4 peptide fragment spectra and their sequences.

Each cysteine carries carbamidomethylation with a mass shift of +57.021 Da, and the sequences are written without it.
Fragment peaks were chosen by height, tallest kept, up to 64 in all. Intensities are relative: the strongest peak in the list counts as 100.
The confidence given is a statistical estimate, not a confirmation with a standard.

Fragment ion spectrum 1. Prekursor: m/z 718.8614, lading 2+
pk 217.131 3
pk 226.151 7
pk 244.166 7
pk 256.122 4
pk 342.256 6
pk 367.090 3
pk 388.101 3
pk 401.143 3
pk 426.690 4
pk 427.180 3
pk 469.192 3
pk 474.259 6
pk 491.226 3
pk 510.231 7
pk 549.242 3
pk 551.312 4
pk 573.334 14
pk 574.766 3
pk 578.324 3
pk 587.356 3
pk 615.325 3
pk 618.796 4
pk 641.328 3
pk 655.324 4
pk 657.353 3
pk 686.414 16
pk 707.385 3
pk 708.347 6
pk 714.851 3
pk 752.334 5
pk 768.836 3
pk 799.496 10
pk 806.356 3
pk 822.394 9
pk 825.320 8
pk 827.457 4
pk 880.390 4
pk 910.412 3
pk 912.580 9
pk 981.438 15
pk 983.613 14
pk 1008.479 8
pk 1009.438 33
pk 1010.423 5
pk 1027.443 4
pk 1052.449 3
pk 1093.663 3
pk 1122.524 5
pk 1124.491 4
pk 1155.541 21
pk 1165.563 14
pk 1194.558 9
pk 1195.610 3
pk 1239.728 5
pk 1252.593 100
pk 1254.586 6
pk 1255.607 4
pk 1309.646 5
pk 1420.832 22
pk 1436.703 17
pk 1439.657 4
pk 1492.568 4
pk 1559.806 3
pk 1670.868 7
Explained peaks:
y2 +PK: 244.166
y6: 708.347
y7 +N: 822.394
y8 +W: 1008.479
y9 +F: 1155.541
y10 +P: 1252.593
b5: 615.325
b7 +NE[Cation:Na]: 880.390
b8 +E: 1009.438
b9 +I: 1122.524
a8: 981.438
internal-PFWNE[Cation:Na]E: 825.320
Likeliest peptide: ALPFWNEEIAPK with a sodium ion in place of a proton (+21.982 Da); the site is not settled (prob. 0.90)

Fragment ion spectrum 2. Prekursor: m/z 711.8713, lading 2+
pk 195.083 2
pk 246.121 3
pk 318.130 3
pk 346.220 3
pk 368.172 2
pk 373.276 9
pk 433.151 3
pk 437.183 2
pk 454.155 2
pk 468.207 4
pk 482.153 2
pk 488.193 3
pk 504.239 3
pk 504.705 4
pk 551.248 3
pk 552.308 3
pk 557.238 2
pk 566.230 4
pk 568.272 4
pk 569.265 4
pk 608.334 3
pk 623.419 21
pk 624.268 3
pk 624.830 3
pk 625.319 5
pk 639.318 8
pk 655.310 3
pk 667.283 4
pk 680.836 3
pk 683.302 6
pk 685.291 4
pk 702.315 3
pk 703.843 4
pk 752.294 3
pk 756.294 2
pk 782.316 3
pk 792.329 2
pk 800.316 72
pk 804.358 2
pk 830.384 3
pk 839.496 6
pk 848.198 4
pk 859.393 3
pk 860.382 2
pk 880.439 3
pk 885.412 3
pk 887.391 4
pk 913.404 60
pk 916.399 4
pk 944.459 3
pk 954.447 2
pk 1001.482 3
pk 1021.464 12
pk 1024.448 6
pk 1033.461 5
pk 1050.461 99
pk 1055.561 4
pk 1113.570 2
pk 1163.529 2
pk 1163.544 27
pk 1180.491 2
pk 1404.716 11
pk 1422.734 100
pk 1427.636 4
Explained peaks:
y3 +ILK: 373.276
y5 +IH: 623.419
y7 +TD: 839.496
y9 +SE: 1055.561
b3 +[Delta:H(2)C(2)]-HGF: 368.172
b6 +SET: 685.291
b7 +D: 800.316
b8 +I: 913.404
b9 +H: 1050.461
b10 +I: 1163.544
b5-H2O: 566.230
b6-H2O: 667.283
b7-H2O: 782.316
a8: 885.412
prec: 1422.734
internal-SET: 318.130
Likeliest peptide: [Delta:H(2)C(2)]-HGFSETDIHILK (prob. 0.90)
Mods: an acetaldehyde adduct on the N-terminus; Intensity explained: 71%

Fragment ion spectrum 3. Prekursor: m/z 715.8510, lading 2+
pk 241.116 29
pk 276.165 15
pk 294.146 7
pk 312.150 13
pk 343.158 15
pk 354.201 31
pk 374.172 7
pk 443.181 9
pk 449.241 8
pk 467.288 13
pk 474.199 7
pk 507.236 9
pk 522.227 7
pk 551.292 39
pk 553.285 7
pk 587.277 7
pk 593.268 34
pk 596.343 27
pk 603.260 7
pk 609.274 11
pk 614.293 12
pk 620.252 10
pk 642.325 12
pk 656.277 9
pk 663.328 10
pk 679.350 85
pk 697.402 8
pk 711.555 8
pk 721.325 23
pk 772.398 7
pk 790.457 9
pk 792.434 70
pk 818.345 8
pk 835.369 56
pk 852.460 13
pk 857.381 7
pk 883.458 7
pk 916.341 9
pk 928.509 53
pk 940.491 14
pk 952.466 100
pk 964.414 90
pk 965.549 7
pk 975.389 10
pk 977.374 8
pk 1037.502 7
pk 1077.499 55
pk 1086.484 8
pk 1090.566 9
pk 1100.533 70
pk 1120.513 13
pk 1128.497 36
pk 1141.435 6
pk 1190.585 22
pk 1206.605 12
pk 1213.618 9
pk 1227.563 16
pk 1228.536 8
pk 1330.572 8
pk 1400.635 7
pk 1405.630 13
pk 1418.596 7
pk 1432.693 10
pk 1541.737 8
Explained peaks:
y2 +TR: 276.165
y4 +MD: 522.227
y5 +A: 593.268
y6 +Q: 721.325
y7 +N: 835.369
y8 +E: 964.414
y9 +L: 1077.499
y10 +I: 1190.585
b2 +[Delta:H(2)C(2)]-VD: 241.116
b3 +I: 354.201
b4 +L: 467.288
y3-NH3: 374.172
y7-NH3: 818.345
y8-NH3²⁺: 474.199
y10-NH3²⁺: 587.277
Likeliest peptide: [Delta:H(2)C(2)]-VDILENQAMDTR (prob. 0.85)
Mods: an acetaldehyde adduct on the N-terminus; Intensity explained: 32%

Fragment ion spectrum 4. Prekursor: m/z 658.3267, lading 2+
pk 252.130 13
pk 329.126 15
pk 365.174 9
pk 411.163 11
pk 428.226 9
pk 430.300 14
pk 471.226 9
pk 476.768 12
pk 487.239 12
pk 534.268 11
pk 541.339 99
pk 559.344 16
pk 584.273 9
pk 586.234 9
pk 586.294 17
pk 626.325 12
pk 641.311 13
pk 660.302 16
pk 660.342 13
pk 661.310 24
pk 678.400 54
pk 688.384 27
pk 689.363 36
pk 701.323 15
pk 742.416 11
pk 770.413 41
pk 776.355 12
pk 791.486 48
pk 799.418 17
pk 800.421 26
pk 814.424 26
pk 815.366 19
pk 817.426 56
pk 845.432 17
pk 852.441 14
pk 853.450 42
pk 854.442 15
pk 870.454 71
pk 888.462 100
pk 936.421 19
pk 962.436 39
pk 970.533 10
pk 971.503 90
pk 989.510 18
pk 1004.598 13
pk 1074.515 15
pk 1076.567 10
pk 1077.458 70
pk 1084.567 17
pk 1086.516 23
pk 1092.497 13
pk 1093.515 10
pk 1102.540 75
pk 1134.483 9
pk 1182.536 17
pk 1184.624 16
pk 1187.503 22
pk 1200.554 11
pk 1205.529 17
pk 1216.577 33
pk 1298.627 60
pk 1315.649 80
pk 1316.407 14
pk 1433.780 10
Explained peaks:
y4: 430.300
y5 +E: 559.344
y6 +E: 688.384
y7 +E: 817.426
y8 +A: 888.462
y9 +T[Dehydrated]: 971.503
y10 +M: 1102.540
y11 +N: 1216.577
y7-H2O: 799.418
y8-H2O: 870.454
b4-NH3: 411.163
prec: 1315.649
internal-NMT[Dehydrated]: 329.126
Likeliest peptide: VNMT[Dehydrated]AEEEGLLK (prob. 0.85)
Mods: dehydration on T4; Intensity explained: 35%

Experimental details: The sample originates from Mus musculus. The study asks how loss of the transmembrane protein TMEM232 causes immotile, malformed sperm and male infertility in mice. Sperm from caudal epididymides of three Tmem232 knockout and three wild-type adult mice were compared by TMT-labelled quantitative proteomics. Enzyme: trypsin. Note that the instrument was timsTOF Pro. The peak lists were processed by MaxQuant, which moves fragments of known charge to their 1+ m/z.